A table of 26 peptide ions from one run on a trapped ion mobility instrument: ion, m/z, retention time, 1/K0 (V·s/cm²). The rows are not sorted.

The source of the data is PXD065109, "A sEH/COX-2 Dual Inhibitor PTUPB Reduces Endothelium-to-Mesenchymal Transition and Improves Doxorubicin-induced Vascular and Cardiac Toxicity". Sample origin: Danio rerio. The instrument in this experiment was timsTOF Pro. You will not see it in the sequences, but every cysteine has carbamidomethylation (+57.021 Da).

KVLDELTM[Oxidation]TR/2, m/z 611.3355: 29.5 min, 1/K0 0.886
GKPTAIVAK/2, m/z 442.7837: 19.8 min, 1/K0 0.778
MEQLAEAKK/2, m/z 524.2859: 19.9 min, 1/K0 0.838
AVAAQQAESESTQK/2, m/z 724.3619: 19.1 min, 1/K0 0.931
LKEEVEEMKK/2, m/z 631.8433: 20.8 min, 1/K0 0.906
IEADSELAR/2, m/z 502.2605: 24.5 min, 1/K0 0.817
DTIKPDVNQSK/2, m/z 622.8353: 20.9 min, 1/K0 0.891
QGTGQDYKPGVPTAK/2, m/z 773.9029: 23.7 min, 1/K0 0.983
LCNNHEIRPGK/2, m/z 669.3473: 18.6 min, 1/K0 0.927
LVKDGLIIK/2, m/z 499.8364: 31.7 min, 1/K0 0.855
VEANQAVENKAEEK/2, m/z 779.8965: 19.9 min, 1/K0 1.005
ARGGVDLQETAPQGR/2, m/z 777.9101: 24.3 min, 1/K0 0.998
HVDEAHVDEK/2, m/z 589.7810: 16.1 min, 1/K0 0.869
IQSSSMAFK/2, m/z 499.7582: 26.8 min, 1/K0 0.796
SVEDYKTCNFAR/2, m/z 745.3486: 26.2 min, 1/K0 0.971
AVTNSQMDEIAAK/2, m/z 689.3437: 27.7 min, 1/K0 0.948
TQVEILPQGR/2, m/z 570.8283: 33.0 min, 1/K0 0.835
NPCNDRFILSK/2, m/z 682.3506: 29.9 min, 1/K0 0.942
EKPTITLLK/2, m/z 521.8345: 33.2 min, 1/K0 0.843
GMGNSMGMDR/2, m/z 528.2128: 23.7 min, 1/K0 0.817
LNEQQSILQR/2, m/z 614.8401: 28.5 min, 1/K0 0.893
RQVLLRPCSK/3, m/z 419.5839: 22.3 min, 1/K0 0.743
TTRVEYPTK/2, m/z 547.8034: 20.9 min, 1/K0 0.847
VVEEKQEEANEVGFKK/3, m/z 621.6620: 23.3 min, 1/K0 0.861
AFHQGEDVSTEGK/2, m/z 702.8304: 20.2 min, 1/K0 0.937
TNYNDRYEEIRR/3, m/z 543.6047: 22.9 min, 1/K0 0.755